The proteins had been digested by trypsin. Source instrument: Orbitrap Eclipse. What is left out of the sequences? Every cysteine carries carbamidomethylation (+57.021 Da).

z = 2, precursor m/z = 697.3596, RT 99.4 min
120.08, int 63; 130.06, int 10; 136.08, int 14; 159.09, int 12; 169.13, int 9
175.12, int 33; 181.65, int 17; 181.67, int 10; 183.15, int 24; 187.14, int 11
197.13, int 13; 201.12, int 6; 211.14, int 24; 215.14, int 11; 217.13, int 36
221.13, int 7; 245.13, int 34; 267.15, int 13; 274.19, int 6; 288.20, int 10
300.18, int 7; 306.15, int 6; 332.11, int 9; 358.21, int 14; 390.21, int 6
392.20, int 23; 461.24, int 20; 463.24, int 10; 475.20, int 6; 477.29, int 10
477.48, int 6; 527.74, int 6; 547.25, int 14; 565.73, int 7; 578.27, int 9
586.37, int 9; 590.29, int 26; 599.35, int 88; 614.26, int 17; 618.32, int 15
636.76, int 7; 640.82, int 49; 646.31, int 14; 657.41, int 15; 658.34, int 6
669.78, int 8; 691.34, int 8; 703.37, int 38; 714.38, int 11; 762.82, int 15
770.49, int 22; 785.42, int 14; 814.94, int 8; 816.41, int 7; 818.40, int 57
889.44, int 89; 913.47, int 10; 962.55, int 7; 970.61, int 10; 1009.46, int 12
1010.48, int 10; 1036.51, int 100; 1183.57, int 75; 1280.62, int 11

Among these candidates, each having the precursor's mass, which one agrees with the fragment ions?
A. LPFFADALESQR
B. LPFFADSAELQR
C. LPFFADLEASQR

Option C: LPFFADLEASQR.

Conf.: confident, 99%
Annotation:
immonium F 120.08
y1 175.12
a2 183.15
b2 211.14
internal PF-28 217.13
internal PF 245.13
b3 358.21
y3 390.21
internal PFF 392.20
y4 461.24
internal PFFAD 578.27
y5 590.29
y11(2+) 640.82
b6 691.34
y6 703.37
y7 818.40
y8 889.44
y9 1036.51
y10 1183.57
y11 1280.62